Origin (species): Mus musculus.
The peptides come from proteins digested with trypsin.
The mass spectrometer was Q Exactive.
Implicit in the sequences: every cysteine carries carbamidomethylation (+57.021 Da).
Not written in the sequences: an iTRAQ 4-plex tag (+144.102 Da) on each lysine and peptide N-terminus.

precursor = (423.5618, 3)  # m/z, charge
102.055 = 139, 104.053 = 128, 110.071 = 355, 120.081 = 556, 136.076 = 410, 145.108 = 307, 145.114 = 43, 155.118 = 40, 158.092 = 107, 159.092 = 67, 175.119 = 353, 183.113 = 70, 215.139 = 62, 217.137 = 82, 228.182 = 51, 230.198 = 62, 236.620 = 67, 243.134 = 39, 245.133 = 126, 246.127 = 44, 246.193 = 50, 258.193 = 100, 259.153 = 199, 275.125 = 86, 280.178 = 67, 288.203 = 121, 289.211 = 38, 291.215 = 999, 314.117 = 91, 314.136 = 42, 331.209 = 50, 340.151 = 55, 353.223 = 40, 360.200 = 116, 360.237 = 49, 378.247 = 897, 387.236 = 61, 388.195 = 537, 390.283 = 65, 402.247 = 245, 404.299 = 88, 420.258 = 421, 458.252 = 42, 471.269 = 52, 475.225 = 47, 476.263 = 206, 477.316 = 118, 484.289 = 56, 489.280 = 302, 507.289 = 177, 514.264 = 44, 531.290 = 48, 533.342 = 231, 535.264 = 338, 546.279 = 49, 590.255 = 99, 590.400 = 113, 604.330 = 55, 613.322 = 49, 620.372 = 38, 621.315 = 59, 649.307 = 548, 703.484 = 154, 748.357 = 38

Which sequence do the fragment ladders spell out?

The neutral mass of the precursor (m/z 423.5618, 3+) is 1267.664 Da.

y ions read from the C-terminal end; the starting point is water plus a proton (19.018):
y1 291.215: +272.197 = K(+144.10)
y2 378.247: +87.032 = S
y3 507.289: +129.042 = E
y4 620.372: +113.083 = L/I
What remains between the final y ion and the whole peptide (MH+)? 648.30 = residues left unassigned

Beginning at a proton (1.007), read the b ions from the N-terminus:
b1 259.153: +258.146 = N with the terminal +144.10
b2 388.195: +129.042 = E
b3 535.264: +147.069 = F
b4 649.307: +114.043 = N

The peptide NEFNLESK is the match, with a theoretical mass of 1267.665 Da. Caveat: nothing in these steps tells L from I.

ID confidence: confident
Marked peaks: 291.22: y1 | 378.25: y2 | 120.08: imm(F) | 649.31: b4 | 388.20: b2 | 535.26: b3 | 145.11: cleaved tag | 489.28: y3-18 | 259.15: b1 | 507.29: y3 | 102.06: imm(E) | 360.20: a2 | 215.14: internal LE-28 | 621.32: a4 | 360.24: y2-18 | 243.13: internal LE | 620.37: y4